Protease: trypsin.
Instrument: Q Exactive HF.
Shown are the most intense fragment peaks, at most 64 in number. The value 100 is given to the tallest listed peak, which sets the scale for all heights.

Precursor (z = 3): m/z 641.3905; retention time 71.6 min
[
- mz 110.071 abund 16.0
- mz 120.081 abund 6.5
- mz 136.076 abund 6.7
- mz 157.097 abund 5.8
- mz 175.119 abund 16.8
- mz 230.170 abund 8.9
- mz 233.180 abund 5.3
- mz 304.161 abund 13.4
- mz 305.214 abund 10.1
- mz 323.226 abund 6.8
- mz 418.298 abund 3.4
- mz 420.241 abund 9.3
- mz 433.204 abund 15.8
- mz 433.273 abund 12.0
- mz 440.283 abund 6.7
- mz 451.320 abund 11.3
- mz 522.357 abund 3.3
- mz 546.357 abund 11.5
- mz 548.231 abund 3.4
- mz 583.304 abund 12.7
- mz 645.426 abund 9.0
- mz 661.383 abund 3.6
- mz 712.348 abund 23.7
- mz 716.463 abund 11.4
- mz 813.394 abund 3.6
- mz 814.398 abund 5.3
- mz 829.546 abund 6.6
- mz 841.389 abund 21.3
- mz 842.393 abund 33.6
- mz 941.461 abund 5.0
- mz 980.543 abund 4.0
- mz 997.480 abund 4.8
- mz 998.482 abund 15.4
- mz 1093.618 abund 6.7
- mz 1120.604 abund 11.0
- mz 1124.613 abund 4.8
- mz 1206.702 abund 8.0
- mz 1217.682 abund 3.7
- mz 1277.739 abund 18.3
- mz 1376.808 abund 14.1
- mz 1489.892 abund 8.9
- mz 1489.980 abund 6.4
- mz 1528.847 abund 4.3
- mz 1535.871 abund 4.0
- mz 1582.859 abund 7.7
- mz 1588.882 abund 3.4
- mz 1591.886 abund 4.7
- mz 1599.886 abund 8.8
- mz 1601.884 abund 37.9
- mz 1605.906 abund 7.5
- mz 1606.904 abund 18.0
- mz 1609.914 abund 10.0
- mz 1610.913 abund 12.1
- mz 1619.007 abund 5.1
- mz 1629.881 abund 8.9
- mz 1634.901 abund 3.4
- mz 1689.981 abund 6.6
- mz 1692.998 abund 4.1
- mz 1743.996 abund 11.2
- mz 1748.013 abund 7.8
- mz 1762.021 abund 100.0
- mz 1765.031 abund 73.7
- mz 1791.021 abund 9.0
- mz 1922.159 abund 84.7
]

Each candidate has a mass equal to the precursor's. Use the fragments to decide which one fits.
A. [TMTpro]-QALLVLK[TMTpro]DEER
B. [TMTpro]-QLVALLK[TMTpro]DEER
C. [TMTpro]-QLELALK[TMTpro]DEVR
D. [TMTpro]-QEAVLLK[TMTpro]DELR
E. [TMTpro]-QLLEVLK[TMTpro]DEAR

It is B, [TMTpro]-QLVALLK[TMTpro]DEER.

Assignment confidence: 0.99
Fragment annotation: y1+ = 175.119, y2+ = 304.161, intact tag = 305.214, y3+ = 433.204, b1+ = 433.273, b2+ = 546.357, y4+ = 548.231, b3+ = 645.426, b4+ = 716.463, b5+ = 829.546, y6+ = 1093.618, y7+ = 1206.702, y8+ = 1277.739, y9+ = 1376.808, y10+ = 1489.892, b9+ = 1619.007, precursor+ = 1922.159